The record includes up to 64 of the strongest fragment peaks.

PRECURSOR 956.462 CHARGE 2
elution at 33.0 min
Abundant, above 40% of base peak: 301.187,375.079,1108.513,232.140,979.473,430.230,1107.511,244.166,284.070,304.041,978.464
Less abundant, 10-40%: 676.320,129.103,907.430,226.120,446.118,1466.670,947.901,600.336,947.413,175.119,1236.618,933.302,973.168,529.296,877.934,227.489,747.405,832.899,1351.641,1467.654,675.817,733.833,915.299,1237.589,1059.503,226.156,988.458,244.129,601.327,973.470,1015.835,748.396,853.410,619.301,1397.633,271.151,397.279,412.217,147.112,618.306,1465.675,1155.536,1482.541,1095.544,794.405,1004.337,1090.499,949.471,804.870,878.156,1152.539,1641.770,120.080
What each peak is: 175.119 -> y1, 271.151 -> b3, 853.410 -> b8, 907.430 -> b9-NH3, 988.458 -> y8, 1059.503 -> y9, 1152.539 -> b11, 1641.770 -> y14
Suggested sequence: GGRPNELEAPMPSWQSR
P(correct): 0.90
Molecular formula: C81H126N26O26S | Monoisotopic mass: 1910.9057 Da | Backbone bonds with an ion: 5 of 16 | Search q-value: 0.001 | From protein: Family with sequence similarity 98 member C (FAM98C, G3N060) | Organism: Bos taurus | Precursor neutral mass: 1910.909 Da | Order taken from the database: G1-R3, P4-E8, P10-M11, P12-S16

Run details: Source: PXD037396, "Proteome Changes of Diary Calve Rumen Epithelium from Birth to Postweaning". organism=Bos taurus. Experimental condition: strain: Holstein; material: rumen epithelium. Cleavage enzyme: trypsin. For these measurements the instrument was Q Exactive HF and fragmentation was done by HCD.